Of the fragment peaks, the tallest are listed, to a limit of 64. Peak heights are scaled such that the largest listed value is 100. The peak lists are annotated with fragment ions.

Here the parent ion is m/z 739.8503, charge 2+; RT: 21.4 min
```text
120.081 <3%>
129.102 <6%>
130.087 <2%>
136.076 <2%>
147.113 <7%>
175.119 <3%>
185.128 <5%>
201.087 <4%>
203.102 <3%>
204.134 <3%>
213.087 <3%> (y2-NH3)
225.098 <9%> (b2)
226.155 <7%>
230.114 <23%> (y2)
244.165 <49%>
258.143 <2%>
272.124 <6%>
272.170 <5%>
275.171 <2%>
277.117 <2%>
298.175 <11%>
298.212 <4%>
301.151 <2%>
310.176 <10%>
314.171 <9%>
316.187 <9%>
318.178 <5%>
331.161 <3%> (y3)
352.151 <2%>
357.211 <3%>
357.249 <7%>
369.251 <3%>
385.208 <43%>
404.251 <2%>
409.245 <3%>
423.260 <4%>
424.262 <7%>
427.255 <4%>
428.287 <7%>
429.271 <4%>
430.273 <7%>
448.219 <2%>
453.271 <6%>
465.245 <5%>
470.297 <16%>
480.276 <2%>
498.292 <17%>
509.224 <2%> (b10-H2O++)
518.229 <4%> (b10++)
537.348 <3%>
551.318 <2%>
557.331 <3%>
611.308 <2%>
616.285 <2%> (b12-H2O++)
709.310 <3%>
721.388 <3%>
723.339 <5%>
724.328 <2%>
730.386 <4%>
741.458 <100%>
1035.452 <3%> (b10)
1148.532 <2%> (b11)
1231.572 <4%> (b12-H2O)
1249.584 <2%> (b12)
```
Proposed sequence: SHTSEGAHLDITPN
Conf.: 0.30
Precursor neutral mass: 1477.686 Da

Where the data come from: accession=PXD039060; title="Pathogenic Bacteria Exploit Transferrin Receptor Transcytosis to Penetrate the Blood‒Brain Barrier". Origin (species): Homo sapiens. Recorded for this sample: strain: HBMEC (human brain microvascular endothelial cells). Digestion: trypsin. The spectra come from Q Exactive HF, and fragmentation was by HCD.